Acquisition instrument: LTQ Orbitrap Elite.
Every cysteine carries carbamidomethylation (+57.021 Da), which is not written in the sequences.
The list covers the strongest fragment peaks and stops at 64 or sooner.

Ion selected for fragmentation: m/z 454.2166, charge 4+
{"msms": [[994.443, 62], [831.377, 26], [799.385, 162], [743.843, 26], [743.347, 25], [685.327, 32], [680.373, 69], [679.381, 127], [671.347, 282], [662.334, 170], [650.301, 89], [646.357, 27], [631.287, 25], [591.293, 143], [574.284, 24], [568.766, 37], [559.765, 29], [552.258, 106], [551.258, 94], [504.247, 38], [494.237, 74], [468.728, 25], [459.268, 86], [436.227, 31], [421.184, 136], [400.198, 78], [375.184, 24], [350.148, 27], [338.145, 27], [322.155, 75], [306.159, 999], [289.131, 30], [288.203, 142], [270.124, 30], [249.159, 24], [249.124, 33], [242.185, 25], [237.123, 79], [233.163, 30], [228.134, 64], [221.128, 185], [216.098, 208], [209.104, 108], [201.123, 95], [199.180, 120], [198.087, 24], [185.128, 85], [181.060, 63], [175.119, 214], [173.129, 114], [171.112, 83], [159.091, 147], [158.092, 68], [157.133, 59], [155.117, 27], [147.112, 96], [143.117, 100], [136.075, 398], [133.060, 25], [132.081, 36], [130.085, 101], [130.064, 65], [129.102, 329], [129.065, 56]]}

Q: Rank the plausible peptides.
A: LSQWYEAHHAGLN(deam)MR
How sure: confident, 99%

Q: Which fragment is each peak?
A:
AG internal: 129.07
Imm-Y: 136.08
GL-28 internal: 143.12
y1-17: 158.09
Imm-W: 159.09
GL internal: 171.11
a2: 173.13
y1: 175.12
SQ-18 internal: 198.09
b2: 201.12
AH internal: 209.10
SQ internal: 216.10
y2-17: 289.13
y2: 306.16
WY-28 internal: 322.16
EAH internal: 338.15
WY internal: 350.15
y7^2: 400.20
y3: 421.18
y8^2: 468.73
y9^2: 504.25
y10-18^2: 559.77
y10^2: 568.77
y5: 591.29
y11^2: 650.30
y6: 662.33
y12^2: 743.35
y12^2 13C: 743.84
y7: 799.39